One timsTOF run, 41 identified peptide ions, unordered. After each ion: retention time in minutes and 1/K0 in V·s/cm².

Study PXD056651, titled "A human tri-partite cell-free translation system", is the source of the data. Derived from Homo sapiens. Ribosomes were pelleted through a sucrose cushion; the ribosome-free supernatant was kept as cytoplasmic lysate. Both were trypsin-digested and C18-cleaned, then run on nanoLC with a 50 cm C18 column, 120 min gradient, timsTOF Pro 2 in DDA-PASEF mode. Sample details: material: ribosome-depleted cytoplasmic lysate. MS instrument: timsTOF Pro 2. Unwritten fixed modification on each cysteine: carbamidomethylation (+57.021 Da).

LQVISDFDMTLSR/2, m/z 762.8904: 88.0 min, 1/K0 1.021
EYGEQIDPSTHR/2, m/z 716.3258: 24.4 min, 1/K0 0.959
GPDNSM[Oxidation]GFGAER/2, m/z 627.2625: 20.7 min, 1/K0 0.878
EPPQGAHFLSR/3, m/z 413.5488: 32.6 min, 1/K0 0.750
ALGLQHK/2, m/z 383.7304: 13.1 min, 1/K0 0.759
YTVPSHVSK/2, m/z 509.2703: 19.4 min, 1/K0 0.846
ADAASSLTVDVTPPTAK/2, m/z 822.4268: 63.1 min, 1/K0 1.040
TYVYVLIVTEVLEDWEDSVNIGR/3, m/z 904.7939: 106.7 min, 1/K0 1.058
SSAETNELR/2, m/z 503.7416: 13.6 min, 1/K0 0.824
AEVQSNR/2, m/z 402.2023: 7.1 min, 1/K0 0.724
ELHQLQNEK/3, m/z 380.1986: 12.1 min, 1/K0 0.734
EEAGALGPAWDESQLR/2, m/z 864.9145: 67.6 min, 1/K0 1.060
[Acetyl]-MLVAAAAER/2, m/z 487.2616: 78.8 min, 1/K0 0.858
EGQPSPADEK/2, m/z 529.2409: 10.2 min, 1/K0 0.820
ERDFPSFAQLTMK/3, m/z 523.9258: 73.9 min, 1/K0 0.750
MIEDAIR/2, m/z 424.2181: 39.7 min, 1/K0 0.745
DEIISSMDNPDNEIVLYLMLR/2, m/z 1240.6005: 105.4 min, 1/K0 1.295
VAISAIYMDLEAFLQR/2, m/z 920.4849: 105.4 min, 1/K0 1.227
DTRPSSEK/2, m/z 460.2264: 2.7 min, 1/K0 0.764
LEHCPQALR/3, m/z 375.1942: 18.2 min, 1/K0 0.714
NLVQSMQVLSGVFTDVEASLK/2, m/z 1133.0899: 105.6 min, 1/K0 1.254
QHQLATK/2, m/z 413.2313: 8.2 min, 1/K0 0.745
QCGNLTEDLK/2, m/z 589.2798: 33.8 min, 1/K0 0.889
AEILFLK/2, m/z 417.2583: 72.1 min, 1/K0 0.772
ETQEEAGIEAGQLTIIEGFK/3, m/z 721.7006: 93.0 min, 1/K0 0.986
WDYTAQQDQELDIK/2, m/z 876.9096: 62.8 min, 1/K0 1.081
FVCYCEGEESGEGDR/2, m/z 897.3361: 34.1 min, 1/K0 1.021
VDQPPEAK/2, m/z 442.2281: 12.1 min, 1/K0 0.796
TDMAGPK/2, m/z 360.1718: 10.5 min, 1/K0 0.684
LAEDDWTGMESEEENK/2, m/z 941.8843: 54.2 min, 1/K0 1.069
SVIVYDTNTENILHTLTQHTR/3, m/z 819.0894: 82.2 min, 1/K0 0.982
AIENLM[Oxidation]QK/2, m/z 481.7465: 20.6 min, 1/K0 0.806
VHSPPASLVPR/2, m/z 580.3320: 35.2 min, 1/K0 0.876
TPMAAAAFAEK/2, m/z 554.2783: 47.2 min, 1/K0 0.858
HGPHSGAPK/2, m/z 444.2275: 0.4 min, 1/K0 0.766
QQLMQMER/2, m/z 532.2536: 33.4 min, 1/K0 0.855
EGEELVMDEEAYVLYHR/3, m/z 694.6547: 80.7 min, 1/K0 0.931
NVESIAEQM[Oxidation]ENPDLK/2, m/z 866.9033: 46.4 min, 1/K0 1.036
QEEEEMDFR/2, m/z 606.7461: 34.3 min, 1/K0 0.891
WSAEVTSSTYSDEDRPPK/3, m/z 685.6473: 42.3 min, 1/K0 0.891
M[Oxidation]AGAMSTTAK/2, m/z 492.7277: 10.6 min, 1/K0 0.794